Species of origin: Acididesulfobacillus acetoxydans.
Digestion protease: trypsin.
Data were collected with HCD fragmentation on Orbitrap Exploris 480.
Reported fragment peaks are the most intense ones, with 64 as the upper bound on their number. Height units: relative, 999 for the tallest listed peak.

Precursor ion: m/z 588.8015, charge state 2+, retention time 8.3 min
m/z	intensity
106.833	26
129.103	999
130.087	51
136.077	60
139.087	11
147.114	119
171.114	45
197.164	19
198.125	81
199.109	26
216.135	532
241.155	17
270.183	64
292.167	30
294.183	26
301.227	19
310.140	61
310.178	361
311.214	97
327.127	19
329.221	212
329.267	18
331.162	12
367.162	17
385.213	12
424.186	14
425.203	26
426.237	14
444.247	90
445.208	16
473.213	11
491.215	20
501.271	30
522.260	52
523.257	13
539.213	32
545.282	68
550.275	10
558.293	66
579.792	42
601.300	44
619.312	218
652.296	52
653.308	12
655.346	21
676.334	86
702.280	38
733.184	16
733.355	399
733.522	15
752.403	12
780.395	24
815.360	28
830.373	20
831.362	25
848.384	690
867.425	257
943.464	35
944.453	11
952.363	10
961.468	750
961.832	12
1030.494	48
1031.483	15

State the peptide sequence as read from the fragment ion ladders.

The precursor has m/z 588.8015 and charge 2+, which gives a neutral mass of 1175.588 Da.

y series, C-terminal end first, starting from the mass of water plus a proton (19.018):
y1 147.114: +128.096 = K
y2 310.178: +163.064 = Y
y3 425.203: +115.025 = D
y4 522.260: +97.057 = P
y5 619.312: +97.052 = P
y6 676.334: +57.022 = G
y7 733.355: +57.021 = G
y8 848.384: +115.029 = D
y9 961.468: +113.084 = L/I
Step from the final y ion to the whole peptide (MH+): 215.13 = a mass that would fit K + S

From the N-terminus, the b series, with one proton (1.007) as its origin:
b2 216.135: +215.128 = a mass that would fit K + S
b3 329.221: +113.086 = L/I
b4 444.247: +115.026 = D
b5 501.271: +57.024 = G
b6 558.293: +57.022 = G
b7 655.346: +97.053 = P
b8 752.403: +97.057 = P
b9 867.425: +115.022 = D
b10 1030.494: +163.069 = Y
MH+ less water exceeds the last b ion by 128.09, corresponding to K

These singly charged ions give only part of the sequence: [215.128 Da]LDGGPPDYK. I and L are not distinguished.

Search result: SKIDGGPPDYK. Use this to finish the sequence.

215.128: SK, 215.127 by calculation
Whole peptide: calculated 1175.582 Da, measured 1175.588.

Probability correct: 99%
Peak labels: y(1)+ 147.114; y(2)+ 310.178; y(3)+ 425.203; y(4)+ 522.260; y(5)+ 619.312; y(6)+ 676.334; y(7)+ 733.355; y(8)+ 848.384; y(9)+ 961.468; y(10)++ 545.282; b(2)+ 216.135; b(3)+ 329.221; b(4)+ 444.247; b(5)+ 501.271; b(6)+ 558.293; b(7)+ 655.346; b(8)+ 752.403; b(9)+ 867.425; b(10)+ 1030.494; y(1)-H2O+ 129.103; y(1)-NH3+ 130.087; y(2)-H2O+ 292.167; y(5)-H2O+ 601.300; y(8)-H2O+ 830.373; y(8)-NH3+ 831.362; y(9)-H2O+ 943.464; b(2)-H2O+ 198.125; b(2)-NH3+ 199.109; b(3)-H2O+ 311.214; b(4)-H2O+ 426.237; a(3)+ 301.227; p-H2O++ 579.792; internal-PPD 310.140; internal-GPPD 367.162; Y immonium 136.077